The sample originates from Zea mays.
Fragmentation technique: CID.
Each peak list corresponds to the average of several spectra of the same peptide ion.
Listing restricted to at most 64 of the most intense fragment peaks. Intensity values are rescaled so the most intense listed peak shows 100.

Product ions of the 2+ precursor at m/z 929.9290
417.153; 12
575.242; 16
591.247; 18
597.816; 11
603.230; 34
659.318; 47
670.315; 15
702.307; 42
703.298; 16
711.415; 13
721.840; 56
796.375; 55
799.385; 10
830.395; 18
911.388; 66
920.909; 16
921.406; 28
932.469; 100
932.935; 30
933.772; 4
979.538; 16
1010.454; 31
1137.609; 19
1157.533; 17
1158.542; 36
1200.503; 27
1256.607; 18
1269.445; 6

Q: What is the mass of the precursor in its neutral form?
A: 1857.843 Da, obtained as 2 × (m/z − 1.00728).

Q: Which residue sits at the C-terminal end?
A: Residue: arginine (R).

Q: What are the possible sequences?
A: DSVDWVFVDHPSYHR (0.99)

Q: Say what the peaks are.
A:
b4: 417.15
a5: 575.24
b5: 603.23
y5: 659.32
b6: 702.31
b6+i: 703.30
y11²⁺: 721.84
y6: 796.38
y7: 911.39
prec-H2O²⁺: 920.91
prec-NH3²⁺: 921.41
y8: 1010.45
y9: 1157.53
b10: 1200.50
y10: 1256.61

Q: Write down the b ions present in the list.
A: b4, b5, b6 and b10.

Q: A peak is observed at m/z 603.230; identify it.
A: Ion: b5. m/z: 603.230. Corresponds to the first 5 residues (DSVDW), charge 1+.